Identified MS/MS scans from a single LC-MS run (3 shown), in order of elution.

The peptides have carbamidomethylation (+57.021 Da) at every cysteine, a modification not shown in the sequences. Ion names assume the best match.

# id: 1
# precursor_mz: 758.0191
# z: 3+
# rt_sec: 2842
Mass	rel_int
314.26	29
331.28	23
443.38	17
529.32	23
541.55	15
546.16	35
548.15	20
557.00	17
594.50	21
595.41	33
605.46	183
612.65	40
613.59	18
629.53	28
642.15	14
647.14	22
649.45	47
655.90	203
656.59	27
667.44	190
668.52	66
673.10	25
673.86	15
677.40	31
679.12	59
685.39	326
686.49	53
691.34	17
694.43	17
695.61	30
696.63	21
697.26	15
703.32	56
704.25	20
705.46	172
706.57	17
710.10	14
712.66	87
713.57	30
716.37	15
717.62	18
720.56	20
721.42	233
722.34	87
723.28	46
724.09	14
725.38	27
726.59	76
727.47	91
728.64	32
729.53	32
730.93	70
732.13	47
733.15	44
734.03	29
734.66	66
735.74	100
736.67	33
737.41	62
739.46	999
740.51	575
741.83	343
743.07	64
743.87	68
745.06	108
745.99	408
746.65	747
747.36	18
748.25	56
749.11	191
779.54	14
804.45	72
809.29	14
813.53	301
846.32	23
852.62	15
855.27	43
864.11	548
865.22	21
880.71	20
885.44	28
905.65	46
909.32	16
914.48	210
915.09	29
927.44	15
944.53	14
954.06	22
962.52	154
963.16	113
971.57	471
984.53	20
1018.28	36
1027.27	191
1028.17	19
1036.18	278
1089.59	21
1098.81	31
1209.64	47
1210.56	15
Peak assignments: {"b5": 546.16, "y10^2": 605.46, "y11^2": 655.90, "y12^2": 705.46, "b14-18^2": 735.74, "b14^2": 745.06, "y13^2": 749.11, "y14^2": 813.53, "b8-17": 846.32, "y15^2": 864.11, "y7": 885.44, "y16^2": 914.48, "b9 or y17-18^2": 962.52, "y17^2": 971.57, "y8": 984.53, "y18-18^2": 1027.27, "y18^2": 1036.18, "y10": 1209.64, "y10+i": 1210.56}
Suggested sequence: SNENTTESVTPQVTNEQHTR (near certain, 99%)
Share of listed intensity explained: 34% | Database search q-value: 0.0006

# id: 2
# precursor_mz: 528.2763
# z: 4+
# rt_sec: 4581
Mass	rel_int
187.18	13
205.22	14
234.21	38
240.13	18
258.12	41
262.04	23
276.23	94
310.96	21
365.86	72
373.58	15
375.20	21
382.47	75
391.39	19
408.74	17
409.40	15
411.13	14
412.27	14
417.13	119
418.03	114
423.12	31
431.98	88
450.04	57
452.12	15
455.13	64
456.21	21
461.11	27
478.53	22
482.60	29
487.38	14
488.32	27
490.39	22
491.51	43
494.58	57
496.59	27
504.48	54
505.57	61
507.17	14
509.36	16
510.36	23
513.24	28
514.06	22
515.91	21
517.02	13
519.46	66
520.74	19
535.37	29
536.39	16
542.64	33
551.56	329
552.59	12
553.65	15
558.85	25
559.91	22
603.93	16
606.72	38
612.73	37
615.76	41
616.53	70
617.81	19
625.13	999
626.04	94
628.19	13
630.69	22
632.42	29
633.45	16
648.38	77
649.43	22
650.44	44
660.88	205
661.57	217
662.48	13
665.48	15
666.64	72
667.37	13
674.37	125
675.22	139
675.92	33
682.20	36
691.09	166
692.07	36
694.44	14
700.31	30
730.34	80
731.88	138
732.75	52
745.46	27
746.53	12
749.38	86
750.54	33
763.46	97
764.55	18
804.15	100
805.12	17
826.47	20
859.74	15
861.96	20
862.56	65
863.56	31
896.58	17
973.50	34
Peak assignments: {"y2": 276.23, "y10^3": 417.13, "b8^2": 431.98, "b5": 535.37, "y9^2": 551.56, "y10^2": 625.13, "b6": 648.38, "b6+i": 649.43, "y11^2": 674.37, "b12^2": 691.09, "y6": 730.34, "y12^2": 731.88, "b7-18": 745.46, "b7-18+i": 746.53, "b7": 763.46, "b7+i": 764.55, "b14^2": 804.15, "b8": 862.56, "b8+i": 863.56}
Suggested sequence: INHLGLDVFNKEPEIDEK (near certain, 99%)
Share of listed intensity explained: 46% | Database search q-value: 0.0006

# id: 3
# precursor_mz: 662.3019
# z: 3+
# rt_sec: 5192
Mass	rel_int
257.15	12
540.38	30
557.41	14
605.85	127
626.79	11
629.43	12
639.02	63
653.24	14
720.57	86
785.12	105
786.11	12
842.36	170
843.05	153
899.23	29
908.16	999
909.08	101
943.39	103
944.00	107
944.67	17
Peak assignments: {"y5": 540.38, "y15^3": 605.85, "y11^2": 639.02, "y12^2": 720.57, "y13^2": 785.12, "y14^2": 842.36, "y15^2": 908.16, "y16^2": 943.39}
Suggested sequence: VAMDEYYSELMLGGHNR (near certain, 99%)
Share of listed intensity explained: 78% | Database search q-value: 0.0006

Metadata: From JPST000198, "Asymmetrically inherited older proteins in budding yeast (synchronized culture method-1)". The biological material was derived from Saccharomyces cerevisiae. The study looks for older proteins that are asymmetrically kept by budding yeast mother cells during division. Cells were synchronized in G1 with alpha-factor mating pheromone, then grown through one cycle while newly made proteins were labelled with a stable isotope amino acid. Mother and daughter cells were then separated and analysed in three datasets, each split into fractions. Sample details: material: mother cells; treatment: alpha-factor synchronization; time: one cell cycle after G1 release; fraction: fraction 5. The digesting enzyme was trypsin. The mass spectrometer was LTQ Orbitrap. Expect fragment mass errors of up to 0.5 m/z.